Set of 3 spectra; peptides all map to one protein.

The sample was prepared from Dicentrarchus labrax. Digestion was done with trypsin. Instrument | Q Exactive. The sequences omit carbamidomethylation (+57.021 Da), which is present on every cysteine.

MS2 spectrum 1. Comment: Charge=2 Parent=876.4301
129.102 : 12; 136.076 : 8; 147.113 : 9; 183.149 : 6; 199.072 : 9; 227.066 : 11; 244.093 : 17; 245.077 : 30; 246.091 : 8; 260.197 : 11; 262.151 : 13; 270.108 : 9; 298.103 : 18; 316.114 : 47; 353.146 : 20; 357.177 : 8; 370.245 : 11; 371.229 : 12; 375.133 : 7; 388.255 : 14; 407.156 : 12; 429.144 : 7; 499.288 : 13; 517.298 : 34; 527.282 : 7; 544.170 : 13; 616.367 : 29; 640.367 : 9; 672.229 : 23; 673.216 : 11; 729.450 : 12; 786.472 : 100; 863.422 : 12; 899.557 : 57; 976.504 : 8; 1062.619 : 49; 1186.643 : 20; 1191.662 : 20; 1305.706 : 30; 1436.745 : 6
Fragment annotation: 129.102 [y1-H2O], 136.076 [immonium Y], 147.113 [y1], 227.066 [b2-H2O], 244.093 [int(NE)], 245.077 [b2], 246.091 [int(MN)], 260.197 [y2], 298.103 [b3-H2O], 316.114 [b3], 357.177 [int(VEQ)], 370.245 [y3-H2O], 371.229 [y3-NH3], 375.133 [int(MNE)], 388.255 [y3], 407.156 [int(NEY)], 429.144 [b4-H2O], 499.288 [y4-H2O], 517.298 [y4], 544.170 [b5-NH3], 616.367 [y5], 672.229 [b6-H2O], 673.216 [b6-NH3], 729.450 [y6], 786.472 [y7], 899.557 [y8], 1062.619 [y9], 1191.662 [y10], 1305.706 [y11], 1436.745 [y12]
Best candidate: EDAMNEYIGLVEQLK (high)

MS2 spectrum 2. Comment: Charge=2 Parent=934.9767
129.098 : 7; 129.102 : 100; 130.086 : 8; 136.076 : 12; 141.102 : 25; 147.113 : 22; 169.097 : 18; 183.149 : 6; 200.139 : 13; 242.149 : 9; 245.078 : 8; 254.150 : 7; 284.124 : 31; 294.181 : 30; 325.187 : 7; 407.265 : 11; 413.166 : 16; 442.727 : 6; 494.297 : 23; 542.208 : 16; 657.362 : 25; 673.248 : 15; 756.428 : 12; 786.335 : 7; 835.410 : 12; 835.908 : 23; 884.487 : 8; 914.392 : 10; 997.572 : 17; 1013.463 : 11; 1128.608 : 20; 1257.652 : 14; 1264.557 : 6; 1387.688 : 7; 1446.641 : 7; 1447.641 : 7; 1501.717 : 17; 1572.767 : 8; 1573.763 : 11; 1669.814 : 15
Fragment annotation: 129.102 [y1-H2O], 130.086 [y1-NH3], 136.076 [immonium Y], 141.102 [int(PA-CO)], 147.113 [y1], 169.097 [int(PA)], 200.139 [b2], 242.149 [int(LQ)], 245.078 [int(DE)], 284.124 [int(PAD)], 294.181 [y2], 407.265 [y3], 413.166 [int(PADE)], 494.297 [y4], 542.208 [int(PADEE)], 657.362 [y5], 673.248 [int(PADEEM)], 756.428 [y6], 835.410 [y14++], 835.908 [y14++ 13C], 884.487 [y7], 997.572 [y8], 1128.608 [y9], 1257.652 [y10], 1501.717 [y12], 1572.767 [y13], 1573.763 [y13 13C], 1669.814 [y14]
Best candidate: AKPADEEMLQVYSLFK (high)

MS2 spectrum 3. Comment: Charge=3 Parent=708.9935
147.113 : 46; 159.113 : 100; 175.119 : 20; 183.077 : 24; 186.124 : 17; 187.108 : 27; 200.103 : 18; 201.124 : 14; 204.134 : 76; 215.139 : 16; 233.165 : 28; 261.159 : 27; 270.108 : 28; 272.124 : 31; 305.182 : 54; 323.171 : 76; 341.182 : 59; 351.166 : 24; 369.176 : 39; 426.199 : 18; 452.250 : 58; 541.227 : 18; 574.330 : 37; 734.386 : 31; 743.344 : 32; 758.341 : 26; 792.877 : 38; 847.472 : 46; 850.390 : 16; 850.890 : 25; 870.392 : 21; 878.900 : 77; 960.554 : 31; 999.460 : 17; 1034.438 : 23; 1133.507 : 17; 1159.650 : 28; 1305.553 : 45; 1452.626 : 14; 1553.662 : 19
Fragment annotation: 147.113 [y1], 183.077 [b2], 186.124 [y2-H2O], 187.108 [y2-NH3], 204.134 [y2], 270.108 [b3], 272.124 [int(VGD)], 305.182 [y3], 341.182 [a4], 351.166 [b4-H2O], 369.176 [b4], 426.199 [b5], 452.250 [y4], 541.227 [b6], 743.344 [y13++], 792.877 [y14++], 850.390 [y15++], 850.890 [y15++ 13C], 870.392 [y16-NH3++], 878.900 [y16++], 999.460 [y9]
Best candidate: [Gln->pyro-Glu]-QASVGDVNTDRPGMFDFTGK (high)

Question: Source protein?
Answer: Acyl-CoA-binding protein (LOC127365382, A0A8P4KDN7).

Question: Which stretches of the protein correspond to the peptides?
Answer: AKPADEEMLQVYSLFK (77-92), QASVGDVNTDRPGMFDFTGK (93-112), EDAMNEYIGLVEQLK (127-141).

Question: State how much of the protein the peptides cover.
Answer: In residues: 51 of 146, or 35%.